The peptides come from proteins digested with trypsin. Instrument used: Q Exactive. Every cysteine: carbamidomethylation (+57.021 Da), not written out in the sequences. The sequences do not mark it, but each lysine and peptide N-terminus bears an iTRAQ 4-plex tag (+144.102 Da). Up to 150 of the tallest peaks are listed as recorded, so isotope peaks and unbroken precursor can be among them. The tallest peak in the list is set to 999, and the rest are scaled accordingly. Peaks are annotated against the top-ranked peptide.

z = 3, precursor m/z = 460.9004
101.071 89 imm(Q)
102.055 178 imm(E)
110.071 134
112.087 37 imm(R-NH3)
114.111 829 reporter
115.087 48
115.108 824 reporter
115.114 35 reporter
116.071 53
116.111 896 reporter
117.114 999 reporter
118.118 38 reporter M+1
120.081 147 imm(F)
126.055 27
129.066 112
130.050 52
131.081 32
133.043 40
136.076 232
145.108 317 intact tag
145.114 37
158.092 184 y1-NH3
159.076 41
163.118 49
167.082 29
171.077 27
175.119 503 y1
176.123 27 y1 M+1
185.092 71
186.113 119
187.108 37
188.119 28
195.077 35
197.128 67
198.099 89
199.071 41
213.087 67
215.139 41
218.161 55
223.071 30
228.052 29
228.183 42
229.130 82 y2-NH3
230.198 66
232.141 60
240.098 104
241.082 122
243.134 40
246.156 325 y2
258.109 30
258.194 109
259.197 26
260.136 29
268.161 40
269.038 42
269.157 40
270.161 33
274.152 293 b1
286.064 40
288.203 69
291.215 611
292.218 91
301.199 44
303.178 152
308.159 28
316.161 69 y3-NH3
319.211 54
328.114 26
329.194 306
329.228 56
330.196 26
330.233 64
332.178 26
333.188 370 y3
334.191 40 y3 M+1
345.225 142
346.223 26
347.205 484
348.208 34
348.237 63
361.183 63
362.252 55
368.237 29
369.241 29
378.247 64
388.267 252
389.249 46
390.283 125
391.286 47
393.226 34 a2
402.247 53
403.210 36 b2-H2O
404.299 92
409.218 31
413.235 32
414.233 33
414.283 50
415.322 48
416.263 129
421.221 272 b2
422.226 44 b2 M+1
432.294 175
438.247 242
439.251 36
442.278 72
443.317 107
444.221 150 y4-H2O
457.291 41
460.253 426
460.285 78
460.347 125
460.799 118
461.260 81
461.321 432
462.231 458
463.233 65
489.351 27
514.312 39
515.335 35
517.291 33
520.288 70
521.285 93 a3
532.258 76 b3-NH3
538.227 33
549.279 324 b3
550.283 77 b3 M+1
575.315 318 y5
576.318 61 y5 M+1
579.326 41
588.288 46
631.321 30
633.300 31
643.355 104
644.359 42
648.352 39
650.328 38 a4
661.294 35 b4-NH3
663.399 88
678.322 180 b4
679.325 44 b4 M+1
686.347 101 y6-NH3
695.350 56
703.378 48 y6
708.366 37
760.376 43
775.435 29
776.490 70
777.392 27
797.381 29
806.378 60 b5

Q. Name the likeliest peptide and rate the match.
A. EFQEQLESAR
Posterior probability: 0.99